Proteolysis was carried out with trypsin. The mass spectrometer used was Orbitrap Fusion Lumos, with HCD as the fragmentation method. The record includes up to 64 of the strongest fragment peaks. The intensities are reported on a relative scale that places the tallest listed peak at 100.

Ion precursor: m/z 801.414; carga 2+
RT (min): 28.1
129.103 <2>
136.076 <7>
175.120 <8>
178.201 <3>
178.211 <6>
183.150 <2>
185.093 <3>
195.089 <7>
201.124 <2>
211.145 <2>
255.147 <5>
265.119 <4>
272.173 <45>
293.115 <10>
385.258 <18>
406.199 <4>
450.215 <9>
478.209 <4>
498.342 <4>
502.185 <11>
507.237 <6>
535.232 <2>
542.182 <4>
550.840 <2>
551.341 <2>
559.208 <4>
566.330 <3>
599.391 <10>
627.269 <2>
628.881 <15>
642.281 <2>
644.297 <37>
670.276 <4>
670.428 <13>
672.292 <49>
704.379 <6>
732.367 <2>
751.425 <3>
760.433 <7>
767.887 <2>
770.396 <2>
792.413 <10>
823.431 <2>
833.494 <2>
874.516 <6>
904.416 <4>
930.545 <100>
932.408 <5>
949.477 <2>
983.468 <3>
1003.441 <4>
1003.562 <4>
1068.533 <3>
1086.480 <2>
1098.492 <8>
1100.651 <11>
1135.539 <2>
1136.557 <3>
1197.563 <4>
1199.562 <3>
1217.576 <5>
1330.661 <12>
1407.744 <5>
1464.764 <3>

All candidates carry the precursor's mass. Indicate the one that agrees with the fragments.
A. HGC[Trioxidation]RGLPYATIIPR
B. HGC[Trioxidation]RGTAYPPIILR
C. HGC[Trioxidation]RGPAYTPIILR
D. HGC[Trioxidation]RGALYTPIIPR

A
Counting the matched b and y ions gives 21 for A, 9 for B, 9 for C and 14 for D.

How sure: 90%
Annotation: Y immonium 136.076 | y1 175.120 | internal LP-CO 183.150 | b2 195.089 | internal LP 211.145 | y2-NH3 255.147 | y2 272.173 | y3 385.258 | internal C[Trioxidation]RGL 478.209 | y4 498.342 | b4 502.185 | b5-NH3 542.182 | b5 559.208 | y5 599.391 | y11++ 628.881 | a6 644.297 | y6 670.428 | b6 672.292 | y12++ 704.379 | precursor-H2O++ 792.413 | y7 833.494 | a8 904.416 | y8 930.545 | b8 932.408 | b9 1003.441 | b10-H2O 1086.480 | y10 1100.651 | b11-H2O 1199.562 | b11 1217.576 | b12 1330.661 | y12 1407.744 | y13 1464.764